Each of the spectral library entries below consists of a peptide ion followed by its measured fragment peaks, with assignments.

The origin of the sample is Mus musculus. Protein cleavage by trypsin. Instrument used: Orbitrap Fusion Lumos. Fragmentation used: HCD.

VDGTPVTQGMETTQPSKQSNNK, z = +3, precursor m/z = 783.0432
Mz = 159.076; intensity = 4; annotation = GT internal
Mz = 169.097; intensity = 4
Mz = 169.133; intensity = 12; annotation = PV-CO internal
Mz = 173.546; intensity = 14
Mz = 173.556; intensity = 2
Mz = 187.108; intensity = 9; annotation = a2
Mz = 197.128; intensity = 8; annotation = PV internal
Mz = 215.103; intensity = 16; annotation = b2
Mz = 228.098; intensity = 3
Mz = 230.114; intensity = 3; annotation = TQ internal
Mz = 256.093; intensity = 5; annotation = DGT-H2O internal
Mz = 261.156; intensity = 3; annotation = y2
Mz = 272.124; intensity = 14; annotation = b3
Mz = 274.103; intensity = 5; annotation = DGT internal
Mz = 298.176; intensity = 5; annotation = TPV internal
Mz = 309.156; intensity = 5; annotation = TQP-H2O internal
Mz = 327.166; intensity = 11; annotation = TQP internal
Mz = 328.150; intensity = 8
Mz = 337.150; intensity = 4
Mz = 345.177; intensity = 9; annotation = a4
Mz = 355.161; intensity = 12; annotation = b4-H2O
Mz = 373.172; intensity = 18; annotation = b4
Mz = 426.235; intensity = 3; annotation = PVTQ internal
Mz = 451.738; intensity = 5; annotation = y8(2+)
Mz = 462.231; intensity = 5; annotation = y4
Mz = 551.283; intensity = 2; annotation = b6-H2O
Mz = 590.289; intensity = 6; annotation = y5
Mz = 652.986; intensity = 2
Mz = 653.321; intensity = 5
Mz = 658.990; intensity = 35
Mz = 681.333; intensity = 2; annotation = y12(2+)
Mz = 705.676; intensity = 4
Mz = 733.815; intensity = 19
Mz = 743.339; intensity = 3
Mz = 771.037; intensity = 6
Mz = 775.367; intensity = 13; annotation = y14(2+)
Mz = 777.373; intensity = 7; annotation = parent-NH3(3+)
Mz = 826.375; intensity = 2
Mz = 830.884; intensity = 7; annotation = y15-NH3(2+)
Mz = 839.396; intensity = 8; annotation = y15(2+)
Mz = 881.415; intensity = 3; annotation = y16-NH3(2+)
Mz = 884.457; intensity = 3; annotation = y8-H2O
Mz = 885.442; intensity = 5; annotation = y8-NH3
Mz = 889.919; intensity = 35; annotation = y16(2+)
Mz = 902.469; intensity = 45; annotation = y8
Mz = 939.455; intensity = 7; annotation = y17(2+)
Mz = 970.465; intensity = 3
Mz = 978.975; intensity = 6; annotation = y18-H2O(2+)
Mz = 979.473; intensity = 13; annotation = y18-NH3(2+)
Mz = 987.981; intensity = 100; annotation = y18(2+)
Mz = 1013.501; intensity = 5; annotation = y9-NH3
Mz = 1030.525; intensity = 3; annotation = y9
Mz = 1038.497; intensity = 3; annotation = y19(2+)
Mz = 1055.483; intensity = 3
Mz = 1058.505; intensity = 4; annotation = y20-NH3(2+)
Mz = 1067.014; intensity = 8; annotation = y20(2+)
Mz = 1067.515; intensity = 13; annotation = y20(2+)+i
Mz = 1073.492; intensity = 7
Mz = 1124.527; intensity = 8; annotation = y21(2+)
Mz = 1131.574; intensity = 5; annotation = y10
Mz = 1232.621; intensity = 7; annotation = y11
Mz = 1361.665; intensity = 5; annotation = y12
Mz = 1492.691; intensity = 2
Mz = 1549.724; intensity = 5; annotation = y14
Chance of being right: 99%